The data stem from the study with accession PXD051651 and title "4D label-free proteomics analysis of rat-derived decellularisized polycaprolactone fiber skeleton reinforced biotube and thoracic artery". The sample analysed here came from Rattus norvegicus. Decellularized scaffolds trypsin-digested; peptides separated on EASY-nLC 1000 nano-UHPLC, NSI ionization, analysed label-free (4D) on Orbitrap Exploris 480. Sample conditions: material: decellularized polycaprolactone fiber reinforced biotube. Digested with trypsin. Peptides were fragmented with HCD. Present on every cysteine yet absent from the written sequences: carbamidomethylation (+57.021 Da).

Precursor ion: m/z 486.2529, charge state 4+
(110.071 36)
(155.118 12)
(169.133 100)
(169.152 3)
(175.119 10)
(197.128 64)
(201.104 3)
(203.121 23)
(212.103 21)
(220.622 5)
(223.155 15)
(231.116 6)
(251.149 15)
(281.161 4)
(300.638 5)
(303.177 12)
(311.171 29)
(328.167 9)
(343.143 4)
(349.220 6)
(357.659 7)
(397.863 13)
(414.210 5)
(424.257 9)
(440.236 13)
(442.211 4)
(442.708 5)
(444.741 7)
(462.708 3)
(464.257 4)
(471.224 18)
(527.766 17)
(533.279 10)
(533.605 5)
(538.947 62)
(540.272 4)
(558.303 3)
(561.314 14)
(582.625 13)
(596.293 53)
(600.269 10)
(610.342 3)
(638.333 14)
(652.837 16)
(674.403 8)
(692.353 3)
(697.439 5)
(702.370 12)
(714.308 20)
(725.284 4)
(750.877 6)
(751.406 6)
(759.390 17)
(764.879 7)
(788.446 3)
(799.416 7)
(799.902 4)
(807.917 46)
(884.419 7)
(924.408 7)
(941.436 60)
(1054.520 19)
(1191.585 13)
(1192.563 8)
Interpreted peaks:
110.071 → imm H
169.133 → a2
175.119 → y1
197.128 → b2
203.121 → int VM-CO
212.103 → int PN
220.622 → y3^2
223.155 → int IH-CO
231.116 → int VM
251.149 → int IH
300.638 → y4^2
303.177 → y2
311.171 → int PNV
328.167 → b3
343.143 → int MPN
357.659 → y5^2
397.863 → y10^3
424.257 → int PNVI
440.236 → y3
442.211 → int VMPN
442.708 → y7^2
444.741 → b8^2
462.708 → y8-NH3^2
471.224 → y8^2
527.766 → y9^2
538.947 → y14^3
558.303 → b11^2
561.314 → int PNVIH
582.625 → y15^3
596.293 → y10^2
600.269 → y4
610.342 → a6
638.333 → b6
652.837 → y11^2
674.403 → int PNVIHI
702.370 → y12^2
714.308 → y5
750.877 → y13-NH3^2
751.406 → b7
759.390 → y13^2
807.917 → y14^2
884.419 → y7
924.408 → y8-NH3
941.436 → y8
1054.520 → y9
1191.585 → y10
Likeliest peptide: PVMPNVIHIGGINCHQR 99%
Modified residues: only the fixed ones | Chemical formula: C83H136N28O22S2 | Theoretical neutral mass: 1940.9825 Da | Precursor mass error: -0.0 ppm | Residues whose order the peaks leave open: P1-V2